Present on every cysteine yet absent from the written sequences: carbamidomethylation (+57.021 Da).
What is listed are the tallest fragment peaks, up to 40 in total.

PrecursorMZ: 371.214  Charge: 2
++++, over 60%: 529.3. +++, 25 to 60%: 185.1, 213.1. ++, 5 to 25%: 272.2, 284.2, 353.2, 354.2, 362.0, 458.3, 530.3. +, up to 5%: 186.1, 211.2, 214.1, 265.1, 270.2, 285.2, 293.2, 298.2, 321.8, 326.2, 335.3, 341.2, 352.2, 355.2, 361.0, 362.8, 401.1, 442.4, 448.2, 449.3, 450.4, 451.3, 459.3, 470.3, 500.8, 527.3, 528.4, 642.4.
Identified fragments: 272.2 is y2 | 458.3 is y4 | 529.3 is y5 | 642.4 is y6 | 321.8 is y6++ | 213.1 is b2 | 284.2 is b3 | 341.2 is b4 | 470.3 is b5 | 185.1 is a2 | 362.0 is precursor-H2O++ | 459.3 is y4 M+1 | 530.3 is y5 M+1
Sequences that fit:
  VLAGEPR - 99%
Mods: none; Monoisotopic mass: 740.4181 Da; Explained intensity: 78%; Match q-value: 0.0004

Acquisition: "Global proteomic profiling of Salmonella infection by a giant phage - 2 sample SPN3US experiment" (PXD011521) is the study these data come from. The proteins were cleaved with trypsin. The instrument in this experiment was LTQ Orbitrap Velos. Fragment tolerance: 0.5 m/z.